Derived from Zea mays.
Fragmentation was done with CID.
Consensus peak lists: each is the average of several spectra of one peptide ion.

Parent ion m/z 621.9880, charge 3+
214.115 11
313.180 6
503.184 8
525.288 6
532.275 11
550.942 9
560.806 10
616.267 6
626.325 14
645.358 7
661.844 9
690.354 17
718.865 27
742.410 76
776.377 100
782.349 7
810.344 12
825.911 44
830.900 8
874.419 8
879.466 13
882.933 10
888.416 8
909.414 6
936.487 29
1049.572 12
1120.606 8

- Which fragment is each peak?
  532.275  y6
645.358  y7
742.410  y8
879.466  y9
936.487  y10
1049.572  y11
525.288  y11++
1120.606  y12
560.806  y12++
626.325  y13++
661.844  y14++
690.354  y15++
718.865  y16++
776.377  y17++
825.911  y18++
550.942  y18+++
882.933  y19++
214.115  b2
313.180  b3
874.419  y19-NH3++

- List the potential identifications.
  {"VNVN(+0.98)GGAMALGHPLGATGAR": "99%"}